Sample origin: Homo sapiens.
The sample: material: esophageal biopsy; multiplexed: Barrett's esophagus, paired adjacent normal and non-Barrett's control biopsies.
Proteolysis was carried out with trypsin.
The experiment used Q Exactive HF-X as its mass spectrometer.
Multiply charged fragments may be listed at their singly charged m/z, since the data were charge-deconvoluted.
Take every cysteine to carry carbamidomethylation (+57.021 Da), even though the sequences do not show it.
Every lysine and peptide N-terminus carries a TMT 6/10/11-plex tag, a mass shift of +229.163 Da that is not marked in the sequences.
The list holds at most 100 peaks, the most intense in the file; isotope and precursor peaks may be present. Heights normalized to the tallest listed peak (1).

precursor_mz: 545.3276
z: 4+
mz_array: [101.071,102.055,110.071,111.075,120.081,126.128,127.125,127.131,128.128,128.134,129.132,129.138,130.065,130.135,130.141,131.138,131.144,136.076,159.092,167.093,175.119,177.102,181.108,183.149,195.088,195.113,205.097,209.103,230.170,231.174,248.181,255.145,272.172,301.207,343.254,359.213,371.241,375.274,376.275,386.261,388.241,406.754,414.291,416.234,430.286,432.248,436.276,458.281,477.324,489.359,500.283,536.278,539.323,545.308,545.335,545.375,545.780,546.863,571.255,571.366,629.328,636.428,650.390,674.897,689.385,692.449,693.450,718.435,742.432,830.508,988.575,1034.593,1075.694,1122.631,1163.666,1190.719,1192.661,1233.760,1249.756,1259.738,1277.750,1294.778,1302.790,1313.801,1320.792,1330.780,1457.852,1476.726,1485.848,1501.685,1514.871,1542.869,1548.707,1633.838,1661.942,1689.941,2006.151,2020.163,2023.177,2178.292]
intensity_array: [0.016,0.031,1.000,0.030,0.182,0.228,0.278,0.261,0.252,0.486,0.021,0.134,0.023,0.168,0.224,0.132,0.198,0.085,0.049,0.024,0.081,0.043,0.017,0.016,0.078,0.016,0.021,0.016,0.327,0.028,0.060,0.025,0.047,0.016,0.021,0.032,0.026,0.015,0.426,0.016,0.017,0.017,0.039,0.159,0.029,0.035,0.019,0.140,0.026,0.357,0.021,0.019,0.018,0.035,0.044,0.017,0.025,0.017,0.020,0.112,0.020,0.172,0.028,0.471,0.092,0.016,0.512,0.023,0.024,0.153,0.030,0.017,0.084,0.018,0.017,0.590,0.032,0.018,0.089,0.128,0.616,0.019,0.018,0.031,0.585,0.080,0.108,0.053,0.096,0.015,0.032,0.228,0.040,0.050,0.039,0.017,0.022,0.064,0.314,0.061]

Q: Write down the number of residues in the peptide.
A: 13 residues in total.

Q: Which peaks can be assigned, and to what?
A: 110.071 = imm. H, 111.075 = imm. H isotope, 120.081 = imm. F, 126.128 = reporter ion, 127.125 = reporter ion, 127.131 = reporter ion, 128.128 = reporter ion, 128.134 = reporter ion, 129.132 = reporter ion, 129.138 = reporter ion, 130.135 = reporter ion, 130.141 = reporter ion, 131.138 = reporter ion, 131.144 = reporter ion, 167.093 = internal-HG-CO, 177.102 = internal-GF-CO, 181.108 = internal-AH-CO, 195.088 = internal-HG, 205.097 = internal-GF, 209.103 = internal-AH, 230.170 = whole tag, 231.174 = whole tag isotope, 376.275 = y1, 430.286 = a2, 458.281 = b2, 489.359 = y2, 571.366 = b3, 636.428 = y3, 674.897 = b8^2+, 693.450 = y4, 718.435 = b4, 830.508 = y5, 988.575 = y7, 1075.694 = b5, 1190.719 = b6, 1249.756 = a7, 1259.738 = b7-H2O, 1277.750 = b7, 1330.780 = b8-H2O, 1457.852 = a9, 1485.848 = b9, 1514.871 = a10, 1542.869 = b10, 1661.942 = a11, 1689.941 = b11, 2178.292 = precursor

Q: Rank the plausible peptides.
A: DLLFKDSAHGFLK [almost certain]

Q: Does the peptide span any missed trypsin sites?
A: Yes, 1; the enzyme did not cut after K5.

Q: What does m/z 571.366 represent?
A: Peak m/z 571.366 -> b3: the first 3 residues (DLL), charge 1+.

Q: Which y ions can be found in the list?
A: y1, y2, y3, y4, y5 and y7.